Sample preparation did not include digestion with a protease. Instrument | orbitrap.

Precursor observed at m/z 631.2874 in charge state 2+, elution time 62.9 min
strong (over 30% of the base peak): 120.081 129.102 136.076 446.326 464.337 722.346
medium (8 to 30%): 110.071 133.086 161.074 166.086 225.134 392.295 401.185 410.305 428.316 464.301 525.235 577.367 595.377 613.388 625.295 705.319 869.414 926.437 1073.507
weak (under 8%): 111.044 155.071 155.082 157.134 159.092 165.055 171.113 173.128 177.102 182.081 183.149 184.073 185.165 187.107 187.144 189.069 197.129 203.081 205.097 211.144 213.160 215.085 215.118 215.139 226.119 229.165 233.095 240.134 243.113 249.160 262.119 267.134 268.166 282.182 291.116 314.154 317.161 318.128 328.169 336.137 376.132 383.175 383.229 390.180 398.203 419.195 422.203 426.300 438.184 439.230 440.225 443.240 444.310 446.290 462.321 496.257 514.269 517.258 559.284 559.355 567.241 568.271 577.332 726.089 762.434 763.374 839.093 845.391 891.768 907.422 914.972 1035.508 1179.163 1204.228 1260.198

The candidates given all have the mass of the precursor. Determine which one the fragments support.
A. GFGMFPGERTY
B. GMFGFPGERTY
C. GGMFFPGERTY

B
Matched b and y ions per candidate: 8 for A, 10 for B and 6 for C.

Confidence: high, 99%
Ion assignments:
120.081 imm. F
136.076 imm. Y
161.074 a2
182.081 y1
189.069 b2
318.128 b3-18
336.137 b3
422.203 y3-17
439.230 y3
440.225 PGER internal
568.271 y4
625.295 y5
705.319 y6-17
722.346 y6
869.414 y7
926.437 y8
1073.507 y9